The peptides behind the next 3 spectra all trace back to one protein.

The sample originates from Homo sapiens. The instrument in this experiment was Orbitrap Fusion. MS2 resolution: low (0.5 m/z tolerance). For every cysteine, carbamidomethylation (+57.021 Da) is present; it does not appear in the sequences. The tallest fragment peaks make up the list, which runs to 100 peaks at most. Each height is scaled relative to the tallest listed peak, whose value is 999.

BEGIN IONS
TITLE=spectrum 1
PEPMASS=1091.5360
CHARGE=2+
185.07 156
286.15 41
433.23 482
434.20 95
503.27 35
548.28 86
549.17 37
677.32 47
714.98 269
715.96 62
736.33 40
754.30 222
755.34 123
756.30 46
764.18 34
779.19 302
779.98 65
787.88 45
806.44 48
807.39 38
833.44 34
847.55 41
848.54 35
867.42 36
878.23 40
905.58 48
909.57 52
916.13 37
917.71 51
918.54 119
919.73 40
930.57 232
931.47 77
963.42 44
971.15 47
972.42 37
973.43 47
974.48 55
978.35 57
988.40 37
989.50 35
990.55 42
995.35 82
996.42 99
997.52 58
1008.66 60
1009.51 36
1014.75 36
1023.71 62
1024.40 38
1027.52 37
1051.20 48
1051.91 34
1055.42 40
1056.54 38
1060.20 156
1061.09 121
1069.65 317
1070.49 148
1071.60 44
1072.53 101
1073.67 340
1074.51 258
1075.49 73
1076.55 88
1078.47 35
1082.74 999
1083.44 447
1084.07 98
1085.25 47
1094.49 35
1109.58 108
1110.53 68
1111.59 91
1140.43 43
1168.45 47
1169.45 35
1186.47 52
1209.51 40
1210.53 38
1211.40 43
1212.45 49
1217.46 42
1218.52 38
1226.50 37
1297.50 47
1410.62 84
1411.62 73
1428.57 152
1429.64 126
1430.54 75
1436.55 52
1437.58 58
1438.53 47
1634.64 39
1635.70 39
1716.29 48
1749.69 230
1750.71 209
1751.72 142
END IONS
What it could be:
1. K[+8.0142]GESQTDIEITR[+10.0083]EEDFTR[+10.0083], probability 99%
Ion assignments:
| m/z | ion |
|---|---|
| 185.07 | y1 |
| 286.15 | y2 |
| 433.23 | y3 |
| 434.20 | y3 M+1 |
| 548.28 | y4 |
| 549.17 | y4 M+1 |
| 677.32 | y5 |
| 714.98 | y11^2 |
| 736.33 | b7-H2O |
| 754.30 | b7 |
| 755.34 | b7 M+1 |
| 806.44 | y6 |
| 867.42 | b8 |
| 930.57 | y15^2 |
| 972.42 | y7 |
| 978.35 | b9-H2O |
| 995.35 | y16^2 |
| 996.42 | b9 |
| 997.52 | b9 M+1 |
| 1055.42 | y8-H2O |
| 1073.67 | y8 |
| 1074.51 | y8 M+1 |
| 1082.74 | prec-H2O^2 |
| 1083.44 | prec-NH3^2 |
| 1109.58 | b10 |
| 1110.53 | b10 M+1 |
| 1168.45 | y9-H2O |
| 1186.47 | y9 |
| 1210.53 | b11 |
| 1297.50 | y10-H2O |
| 1410.62 | y11-H2O |
| 1428.57 | y11 |
| 1429.64 | y11 M+1 |
| 1634.64 | b14 |
| 1635.70 | b14 M+1 |
| 1749.69 | b15 |
| 1750.71 | b15 M+1 |

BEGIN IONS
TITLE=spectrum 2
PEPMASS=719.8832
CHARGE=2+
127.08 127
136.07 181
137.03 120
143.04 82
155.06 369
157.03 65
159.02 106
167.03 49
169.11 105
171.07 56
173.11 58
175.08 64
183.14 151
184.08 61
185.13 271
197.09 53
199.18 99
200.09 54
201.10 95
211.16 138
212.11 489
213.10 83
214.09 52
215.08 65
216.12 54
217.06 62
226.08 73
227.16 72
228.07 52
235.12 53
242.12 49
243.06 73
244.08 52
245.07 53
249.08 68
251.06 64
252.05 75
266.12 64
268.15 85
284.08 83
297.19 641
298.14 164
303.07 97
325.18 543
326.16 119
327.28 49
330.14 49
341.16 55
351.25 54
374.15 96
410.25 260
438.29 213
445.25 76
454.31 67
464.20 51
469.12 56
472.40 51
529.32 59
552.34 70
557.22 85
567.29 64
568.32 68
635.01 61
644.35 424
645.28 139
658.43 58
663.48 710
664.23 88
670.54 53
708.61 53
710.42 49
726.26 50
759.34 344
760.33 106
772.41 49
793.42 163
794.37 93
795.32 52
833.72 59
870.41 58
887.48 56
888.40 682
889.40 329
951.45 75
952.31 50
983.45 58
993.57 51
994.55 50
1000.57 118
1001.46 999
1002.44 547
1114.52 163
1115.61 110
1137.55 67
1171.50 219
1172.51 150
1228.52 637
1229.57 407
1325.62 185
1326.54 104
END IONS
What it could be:
1. IPGGIIEDSCVLR[+10.0083], probability 99%
Ion assignments:
| m/z | ion |
|---|---|
| 167.03 | y1-H2O |
| 183.14 | a2 |
| 185.13 | y1 |
| 211.16 | b2 |
| 268.15 | b3 |
| 297.19 | a4 |
| 298.14 | y2 |
| 325.18 | b4 |
| 410.25 | a5 |
| 438.29 | b5 |
| 557.22 | y4 |
| 644.35 | y5 |
| 645.28 | y5 M+1 |
| 663.48 | y12^2 |
| 759.34 | y6 |
| 760.33 | y6 M+1 |
| 870.41 | y7-H2O |
| 888.40 | y7 |
| 889.40 | y7 M+1 |
| 983.45 | y8-H2O |
| 1001.46 | y8 |
| 1002.44 | y8 M+1 |
| 1114.52 | y9 |
| 1115.61 | y9 M+1 |
| 1171.50 | y10 |
| 1172.51 | y10 M+1 |
| 1228.52 | y11 |
| 1229.57 | y11 M+1 |
| 1325.62 | y12 |
| 1326.54 | y12 M+1 |

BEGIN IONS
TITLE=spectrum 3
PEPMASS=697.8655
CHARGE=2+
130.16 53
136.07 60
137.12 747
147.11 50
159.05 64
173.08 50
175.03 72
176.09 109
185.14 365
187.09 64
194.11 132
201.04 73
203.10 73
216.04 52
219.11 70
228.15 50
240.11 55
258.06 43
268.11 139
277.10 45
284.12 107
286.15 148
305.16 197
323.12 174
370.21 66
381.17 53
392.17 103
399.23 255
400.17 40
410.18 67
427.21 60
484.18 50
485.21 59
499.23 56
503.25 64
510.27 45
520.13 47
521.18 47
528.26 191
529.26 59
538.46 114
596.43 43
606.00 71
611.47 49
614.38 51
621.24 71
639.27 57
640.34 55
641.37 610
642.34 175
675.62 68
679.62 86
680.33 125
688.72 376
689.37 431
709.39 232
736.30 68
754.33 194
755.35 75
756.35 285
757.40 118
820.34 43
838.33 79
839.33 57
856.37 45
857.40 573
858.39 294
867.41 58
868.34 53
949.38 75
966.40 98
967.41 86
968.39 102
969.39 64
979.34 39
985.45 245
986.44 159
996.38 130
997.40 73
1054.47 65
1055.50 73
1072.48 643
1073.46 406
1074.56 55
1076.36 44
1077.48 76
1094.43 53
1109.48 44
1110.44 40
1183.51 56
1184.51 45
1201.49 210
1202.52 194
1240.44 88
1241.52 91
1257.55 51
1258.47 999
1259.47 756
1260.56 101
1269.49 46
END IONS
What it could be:
1. K[+8.0142]GESQTDIEITR[+10.0083], probability 99%
Ion assignments:
| m/z | ion |
|---|---|
| 176.09 | b2-H2O |
| 185.14 | y1 |
| 194.11 | b2 |
| 268.11 | y2-H2O |
| 286.15 | y2 |
| 305.16 | b3-H2O |
| 323.12 | b3 |
| 381.17 | y3-H2O |
| 392.17 | b4-H2O |
| 399.23 | y3 |
| 400.17 | y3 M+1 |
| 410.18 | b4 |
| 520.13 | b5-H2O |
| 528.26 | y4 |
| 529.26 | y4 M+1 |
| 621.24 | b6-H2O |
| 639.27 | b6 |
| 641.37 | y5 |
| 642.34 | y5 M+1 |
| 688.72 | prec-H2O^2 |
| 736.30 | b7-H2O |
| 754.33 | b7 |
| 755.35 | b7 M+1 |
| 756.35 | y6 |
| 757.40 | y6 M+1 |
| 857.40 | y7 |
| 858.39 | y7 M+1 |
| 867.41 | b8 |
| 968.39 | y8-NH3 or a9 |
| 979.34 | b9-NH3 |
| 985.45 | y8 |
| 986.44 | y8 M+1 |
| 996.38 | b9 |
| 997.40 | b9 M+1 |
| 1054.47 | y9-H2O |
| 1055.50 | y9-NH3 |
| 1072.48 | y9 |
| 1073.46 | y9 M+1 |
| 1109.48 | b10 |
| 1110.44 | b10 M+1 |
| 1183.51 | y10-H2O |
| 1201.49 | y10 |
| 1202.52 | y10 M+1 |
| 1241.52 | y11-NH3 |
| 1258.47 | y11 |
| 1259.47 | y11 M+1 |

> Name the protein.
T-complex protein 1 subunit gamma (CCT3, P49368).

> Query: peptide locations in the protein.
IPGGIIEDSCVLR (204-216), KGESQTDIEITR (249-260), KGESQTDIEITREEDFTR (249-266).

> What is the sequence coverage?
Out of 545 residues, 31; that is 6%.